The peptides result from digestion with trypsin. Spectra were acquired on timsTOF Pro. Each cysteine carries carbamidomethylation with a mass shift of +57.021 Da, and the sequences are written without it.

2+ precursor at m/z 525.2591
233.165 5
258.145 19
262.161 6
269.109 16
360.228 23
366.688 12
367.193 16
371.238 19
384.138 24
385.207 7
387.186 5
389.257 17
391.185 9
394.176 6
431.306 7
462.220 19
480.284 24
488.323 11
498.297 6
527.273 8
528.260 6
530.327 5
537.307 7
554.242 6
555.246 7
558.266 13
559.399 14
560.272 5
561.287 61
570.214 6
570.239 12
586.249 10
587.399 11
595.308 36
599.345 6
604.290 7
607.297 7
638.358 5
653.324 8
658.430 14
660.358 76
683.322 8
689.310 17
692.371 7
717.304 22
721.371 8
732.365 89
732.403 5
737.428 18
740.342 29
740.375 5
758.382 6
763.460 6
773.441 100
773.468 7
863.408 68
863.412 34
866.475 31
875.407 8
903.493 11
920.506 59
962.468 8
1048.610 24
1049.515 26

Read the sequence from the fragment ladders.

Taking the precursor at m/z 525.2591 with its charge of 2+, we get a neutral mass of 1048.504 Da.

y ladder (C-terminus first), start = water + proton (19.018):
y? 367.193: +348.175 = a gap, left open
y? 480.284: +113.091 = L/I
y? 595.308: +115.024 = D
y? 732.365: +137.057 = H
y? 863.408: +131.043 = M
y? 962.468: +99.060 = V
Going from the last y ion to the whole peptide (MH+): 87.04 = S

b series, read from the N-terminus, beginning at a proton (1.007):
b? 570.239: +569.232 = a gap, left open
b? 683.322: +113.083 = L/I
b? 740.342: +57.020 = G
What is left from the last b ion to MH+ less water: 291.16 = a gap consistent with K + Y

Result: SVMHDLG(291.16 Da), incomplete where a mass is shown. Leu and Ile weigh the same, so both are written L.

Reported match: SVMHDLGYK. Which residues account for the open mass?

The gap of 291.16 is YK, calculated 291.158.
Peptide mass: 1048.501 Da (calculated).

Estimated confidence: 0.99
What each peak is: y(6)++ at 366.688 | y(3) at 367.193 | y(4) at 480.284 | b(5) at 570.239 | y(5) at 595.308 | b(6) at 683.322 | y(6) at 732.365 | b(7) at 740.342 | y(7) at 863.408 | y(8) at 962.468 | precursor at 1049.515
Apparently also in the isolation window: KFIVVADEK (2+), giving b(3) at 389.257 | y(3) at 391.185 | y(4) at 462.220 | b(4) at 488.323 | y(5) at 561.287 | b(6) at 658.430 | y(6) at 660.358 | y(7) at 773.441 | y(8) at 920.506